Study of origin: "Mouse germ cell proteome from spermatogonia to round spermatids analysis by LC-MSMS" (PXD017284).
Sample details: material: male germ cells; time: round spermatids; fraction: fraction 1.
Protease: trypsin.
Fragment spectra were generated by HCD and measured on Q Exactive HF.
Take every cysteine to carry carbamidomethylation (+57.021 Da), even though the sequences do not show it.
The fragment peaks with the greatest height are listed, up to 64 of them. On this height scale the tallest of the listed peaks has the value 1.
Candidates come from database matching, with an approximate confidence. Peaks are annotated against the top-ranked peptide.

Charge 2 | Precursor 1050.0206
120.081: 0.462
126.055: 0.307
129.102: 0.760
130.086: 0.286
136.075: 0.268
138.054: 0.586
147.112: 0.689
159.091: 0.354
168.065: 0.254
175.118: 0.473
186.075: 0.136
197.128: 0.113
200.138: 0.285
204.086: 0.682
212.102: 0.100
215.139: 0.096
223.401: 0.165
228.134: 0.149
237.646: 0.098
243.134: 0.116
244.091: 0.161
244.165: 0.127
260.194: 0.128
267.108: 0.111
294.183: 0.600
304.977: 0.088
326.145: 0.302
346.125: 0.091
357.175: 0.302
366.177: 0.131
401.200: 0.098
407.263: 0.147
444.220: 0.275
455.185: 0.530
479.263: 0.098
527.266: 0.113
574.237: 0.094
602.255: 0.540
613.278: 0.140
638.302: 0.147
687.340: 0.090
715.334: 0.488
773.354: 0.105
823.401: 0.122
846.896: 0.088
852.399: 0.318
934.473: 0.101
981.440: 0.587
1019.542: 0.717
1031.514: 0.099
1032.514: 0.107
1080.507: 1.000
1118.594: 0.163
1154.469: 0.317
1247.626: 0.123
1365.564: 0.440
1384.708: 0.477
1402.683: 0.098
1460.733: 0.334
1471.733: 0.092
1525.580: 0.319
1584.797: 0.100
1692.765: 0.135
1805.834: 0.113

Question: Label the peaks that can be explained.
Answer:
- 120.08: immonium F
- 129.10: y1-H2O
- 130.09: y1-NH3
- 147.11: y1
- 197.13: internal VP
- 215.14: internal EI-CO
- 243.13: internal EI
- 267.11: internal HE
- 294.18: y2
- 326.15: b3
- 346.13: internal SEE
- 366.18: internal HEV
- 407.26: y3
- 455.19: b4
- 479.26: internal LHEV
- 602.26: b5
- 613.28: internal PVASEE
- 687.34: a6
- 715.33: b6
- 846.90: b15++
- 852.40: b7
- 981.44: b8
- 1019.54: y9
- 1080.51: b9
- 1118.59: y10
- 1384.71: y12
- 1692.77: b15

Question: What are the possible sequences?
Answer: STHEFLHEVPVASEEIFK - confident

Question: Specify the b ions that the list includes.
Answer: b3, b4, b5, b6, b7, b8, b9 and b15.